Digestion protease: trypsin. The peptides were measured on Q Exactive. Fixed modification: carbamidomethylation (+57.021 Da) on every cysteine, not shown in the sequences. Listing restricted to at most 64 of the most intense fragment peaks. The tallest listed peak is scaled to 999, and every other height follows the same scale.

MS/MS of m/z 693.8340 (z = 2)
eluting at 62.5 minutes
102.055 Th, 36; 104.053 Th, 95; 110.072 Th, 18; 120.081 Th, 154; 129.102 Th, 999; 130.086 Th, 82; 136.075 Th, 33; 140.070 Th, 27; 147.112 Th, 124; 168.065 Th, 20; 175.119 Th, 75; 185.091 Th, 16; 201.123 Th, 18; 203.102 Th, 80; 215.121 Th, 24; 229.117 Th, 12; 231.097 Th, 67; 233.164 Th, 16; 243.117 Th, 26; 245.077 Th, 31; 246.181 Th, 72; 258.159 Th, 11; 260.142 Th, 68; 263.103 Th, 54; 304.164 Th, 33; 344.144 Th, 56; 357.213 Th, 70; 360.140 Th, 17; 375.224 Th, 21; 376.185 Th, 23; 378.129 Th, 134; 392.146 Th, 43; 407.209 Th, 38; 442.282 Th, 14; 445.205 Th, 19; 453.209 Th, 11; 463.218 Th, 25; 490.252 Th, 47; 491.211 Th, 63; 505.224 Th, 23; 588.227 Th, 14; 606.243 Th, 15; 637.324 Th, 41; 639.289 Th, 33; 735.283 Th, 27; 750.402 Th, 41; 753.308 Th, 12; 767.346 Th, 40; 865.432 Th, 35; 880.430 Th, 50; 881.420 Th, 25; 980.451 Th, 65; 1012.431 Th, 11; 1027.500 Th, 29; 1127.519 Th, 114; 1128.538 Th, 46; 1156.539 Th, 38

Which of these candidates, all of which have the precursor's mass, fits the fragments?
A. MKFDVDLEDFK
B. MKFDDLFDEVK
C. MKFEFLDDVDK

B, that is, MKFDDLFDEVK. Match counts for b and y ions: 6 for A, 12 for B and 5 for C.

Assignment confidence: 0.99
Ion assignments: 102.055: imm E; 104.053: imm M; 120.081: imm F; 129.102: y1-H2O; 130.086: y1-NH3; 147.112: y1; 243.117: b2-NH3; 246.181: y2; 260.142: b2; 344.144: int DDL; 357.213: y3-H2O; 375.224: y3; 376.185: int DLF; 378.129: int FDD; 392.146: int FDE; 407.209: b3; 490.252: y4; 491.211: int FDDL; 637.324: y5; 750.402: y6; 865.432: y7; 980.451: y8; 1012.431: b8; 1127.519: y9